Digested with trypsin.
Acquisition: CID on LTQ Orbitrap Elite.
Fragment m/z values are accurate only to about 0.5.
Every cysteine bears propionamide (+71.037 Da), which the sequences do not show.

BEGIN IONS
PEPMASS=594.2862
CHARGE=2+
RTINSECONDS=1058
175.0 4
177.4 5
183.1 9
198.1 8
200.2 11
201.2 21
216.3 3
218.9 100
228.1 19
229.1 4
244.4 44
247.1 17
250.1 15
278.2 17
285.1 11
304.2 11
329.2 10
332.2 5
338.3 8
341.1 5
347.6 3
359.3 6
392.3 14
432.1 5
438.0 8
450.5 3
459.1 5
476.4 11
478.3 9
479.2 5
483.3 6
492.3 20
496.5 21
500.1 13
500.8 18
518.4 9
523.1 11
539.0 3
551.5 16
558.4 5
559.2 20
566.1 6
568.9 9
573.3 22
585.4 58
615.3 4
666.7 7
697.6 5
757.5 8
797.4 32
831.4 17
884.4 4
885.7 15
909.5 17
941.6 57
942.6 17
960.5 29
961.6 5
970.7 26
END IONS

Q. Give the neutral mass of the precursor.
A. The calculation (m/z − 1.00728) × 2 returns 1186.558 Da.

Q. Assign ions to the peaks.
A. 476.4 -> y4, 573.3 -> y5 +P, 884.4 -> y8 +PVD, 941.6 -> y9 +G, 247.1 -> b2 +M(ox)V, 304.2 -> b3 +G, 500.1 -> b5 +PV, 615.3 -> b6 +D, 200.2 -> y2-H2O, 201.2 -> y2-NH3, 329.2 -> y3-H2O, 459.1 -> y4-NH3, 218.9 -> a2, 585.4 -> p-H2O++, 942.6 -> y9 M+1

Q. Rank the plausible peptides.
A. M(ox)VGPVDPEEAK
P(correct): 0.99
Other contenders: none

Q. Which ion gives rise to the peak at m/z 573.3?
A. m/z 573.3: y5, the last 5 residues (PEEAK), charge 1+.